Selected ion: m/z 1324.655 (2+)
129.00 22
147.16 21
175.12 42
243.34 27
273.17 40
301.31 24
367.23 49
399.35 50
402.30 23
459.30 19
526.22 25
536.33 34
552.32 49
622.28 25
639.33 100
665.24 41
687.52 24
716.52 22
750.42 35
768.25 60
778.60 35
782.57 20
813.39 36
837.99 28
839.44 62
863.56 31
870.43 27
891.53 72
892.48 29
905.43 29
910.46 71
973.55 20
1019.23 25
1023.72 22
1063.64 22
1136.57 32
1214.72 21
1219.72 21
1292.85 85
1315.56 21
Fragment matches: y1 147.16 | y3 367.23 | y5 552.32 | y6 639.33 | y7 768.25 | y8 839.44 | y9 910.46 | y10 1023.72 | y11 1136.57 | b3 399.35 | b4 536.33 | b5 665.24 | b6 778.60 | b7 891.53 | b14++ 813.39 | b16++ 905.43 | y6-NH3 622.28 | a7 863.56 | a1 or y1-H2O 129.00 | a6 or y7-H2O 750.42 | y17-H2O++ or b15++ 870.43 | precursor-H2O++ 1315.56
Best hit: RLEHELISM(+15.99)SANDILAAESGQGYK
Est. probability: 99%
Mods: oxidation on M9 | Bonds covered: 14 of 23 | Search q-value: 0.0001 | Source protein: Uncharacterized protein (SPN3US_0254, G5DEZ7) | Residues: 103-126 | Organism: Salmonella phage

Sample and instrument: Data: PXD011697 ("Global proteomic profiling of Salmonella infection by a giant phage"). Origin (species): Salmonella phage SPN3US. Experimental condition: material: cells; medium: M9CA medium with glucose. Proteins were proteolysed with trypsin. The instrument was Orbitrap Fusion Lumos. Expect fragment mass errors of up to 0.5 m/z.